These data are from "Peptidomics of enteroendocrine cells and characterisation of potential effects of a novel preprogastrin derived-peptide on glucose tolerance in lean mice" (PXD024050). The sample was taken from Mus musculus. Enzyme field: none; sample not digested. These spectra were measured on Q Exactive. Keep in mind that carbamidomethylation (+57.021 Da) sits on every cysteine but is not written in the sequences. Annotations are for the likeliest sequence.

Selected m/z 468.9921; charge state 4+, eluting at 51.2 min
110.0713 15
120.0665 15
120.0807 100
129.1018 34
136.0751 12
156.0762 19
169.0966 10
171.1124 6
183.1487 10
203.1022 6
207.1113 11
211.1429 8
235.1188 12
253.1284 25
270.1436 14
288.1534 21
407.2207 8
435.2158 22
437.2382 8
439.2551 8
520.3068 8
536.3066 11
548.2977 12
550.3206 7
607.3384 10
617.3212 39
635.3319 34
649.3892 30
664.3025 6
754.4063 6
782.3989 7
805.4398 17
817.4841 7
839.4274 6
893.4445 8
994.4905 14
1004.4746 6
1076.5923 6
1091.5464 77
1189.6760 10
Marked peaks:
* 156.08 = y(1)
* 253.13 = y(2)
* 664.30 = y(5)
* 893.44 = y(7)
* 994.49 = y(8)
* 1091.55 = y(9)
* 435.22 = b(3)
* 548.30 = b(4)
* 635.33 = b(5)
* 782.40 = b(6)
* 235.12 = y(2)-18
* 617.32 = b(5)-18
* 407.22 = a(3)
* 520.31 = a(4)
* 607.34 = a(5)
* 754.41 = a(6)
* 203.10 = internal-TT
* 110.07 = imm. H
* 120.08 = imm. F
* 136.08 = imm. Y
Putative IDs:
#1 RMFLSFPTTKTYFPH	0.99
Modified residues: none; Formula: C90H129N21O21S; Monoisotopic mass: 1871.9393 Da; Intensity explained: 64%; Backbone bonds with an ion: 9 of 14; Species: Bos taurus; Precursor neutral mass: 1871.939 Da; Order not fixed by the main ion series: R1-F3, T9-K10, T11-F13